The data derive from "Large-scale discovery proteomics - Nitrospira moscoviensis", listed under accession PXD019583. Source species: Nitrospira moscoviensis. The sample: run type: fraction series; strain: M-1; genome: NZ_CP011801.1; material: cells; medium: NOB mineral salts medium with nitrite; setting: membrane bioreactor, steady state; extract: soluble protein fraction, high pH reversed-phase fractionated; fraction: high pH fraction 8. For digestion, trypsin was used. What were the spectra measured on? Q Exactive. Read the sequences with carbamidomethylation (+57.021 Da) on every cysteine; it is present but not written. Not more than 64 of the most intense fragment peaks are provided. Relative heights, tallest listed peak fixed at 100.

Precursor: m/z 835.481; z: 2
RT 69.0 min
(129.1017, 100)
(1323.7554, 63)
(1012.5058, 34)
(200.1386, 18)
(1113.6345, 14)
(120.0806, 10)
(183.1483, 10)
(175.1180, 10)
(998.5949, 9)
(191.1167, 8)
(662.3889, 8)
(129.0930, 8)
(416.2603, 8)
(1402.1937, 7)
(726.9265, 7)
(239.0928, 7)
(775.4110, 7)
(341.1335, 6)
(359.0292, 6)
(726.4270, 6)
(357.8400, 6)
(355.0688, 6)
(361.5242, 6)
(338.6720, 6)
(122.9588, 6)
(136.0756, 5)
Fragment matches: 120.08 is Imm-F; 175.12 is y1; 191.12 is a2; 416.26 is y4; 662.39 is y12^2+; 726.43 is y13^2+; 726.93 is y13^2+ 13C; 998.59 is y9; 1323.76 is y12
Candidate peptides:
1. FAKPLDQELIVGLAR (0.90)
Modifications: none
Formula: C77H128N20O21
Intensity explained: 34%
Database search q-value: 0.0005
Protein: 1-deoxy-D-xylulose-5-phosphate synthase (dxs, A0A0K2G973)
Residues: 535-549
Species: Nitrospira moscoviensis
Precursor neutral mass: 1668.947 Da